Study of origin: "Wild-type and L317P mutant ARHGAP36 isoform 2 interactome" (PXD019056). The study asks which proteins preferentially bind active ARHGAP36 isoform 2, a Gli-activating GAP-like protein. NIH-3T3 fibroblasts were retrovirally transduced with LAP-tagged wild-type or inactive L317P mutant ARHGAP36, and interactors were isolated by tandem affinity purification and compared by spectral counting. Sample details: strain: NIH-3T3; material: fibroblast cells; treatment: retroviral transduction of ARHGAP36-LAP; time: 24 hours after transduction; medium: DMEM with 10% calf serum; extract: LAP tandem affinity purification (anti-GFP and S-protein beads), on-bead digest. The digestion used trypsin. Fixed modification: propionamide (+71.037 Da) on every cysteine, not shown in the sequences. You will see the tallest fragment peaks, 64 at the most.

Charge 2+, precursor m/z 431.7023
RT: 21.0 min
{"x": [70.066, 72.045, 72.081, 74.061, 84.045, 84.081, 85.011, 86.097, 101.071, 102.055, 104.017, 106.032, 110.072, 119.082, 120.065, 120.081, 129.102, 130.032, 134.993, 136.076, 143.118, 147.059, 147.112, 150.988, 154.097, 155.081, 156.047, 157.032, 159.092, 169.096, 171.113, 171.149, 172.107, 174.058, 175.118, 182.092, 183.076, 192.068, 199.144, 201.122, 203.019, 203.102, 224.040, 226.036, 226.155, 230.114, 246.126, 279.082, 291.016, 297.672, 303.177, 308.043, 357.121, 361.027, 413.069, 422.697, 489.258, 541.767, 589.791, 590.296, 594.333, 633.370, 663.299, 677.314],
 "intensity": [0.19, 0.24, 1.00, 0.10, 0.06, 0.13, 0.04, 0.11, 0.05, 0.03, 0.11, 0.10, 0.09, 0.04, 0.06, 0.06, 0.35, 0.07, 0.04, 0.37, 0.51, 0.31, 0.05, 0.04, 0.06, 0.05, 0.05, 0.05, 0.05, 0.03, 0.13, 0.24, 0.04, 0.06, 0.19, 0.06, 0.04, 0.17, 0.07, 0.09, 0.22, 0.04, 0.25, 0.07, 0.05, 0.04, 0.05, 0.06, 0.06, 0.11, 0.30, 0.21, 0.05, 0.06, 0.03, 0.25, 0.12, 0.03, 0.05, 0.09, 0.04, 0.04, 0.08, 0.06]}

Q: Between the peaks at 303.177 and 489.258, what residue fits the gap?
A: The two peaks differ by 186.081; this matches tryptophan (W), residue mass 186.079.

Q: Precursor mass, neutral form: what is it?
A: Subtract 1.00728 from the m/z and multiply the result by 2: 861.390 Da.

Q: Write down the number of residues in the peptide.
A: Residues: 7.

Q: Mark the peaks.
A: 175.118 (y1 +R); 303.177 (y3 +GA); 489.258 (y4 +W); 663.299 (y5 +C); 182.092 (b2-H2O); 183.076 (b2-NH3); 357.121 (b3-NH3); 101.071 (a1); 172.107 (a2); 422.697 (precursor-H2O^2+); 84.045 (Imm-Q-NH3); 159.092 (Imm-W)

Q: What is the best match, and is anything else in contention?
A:
* QACWGAR	95%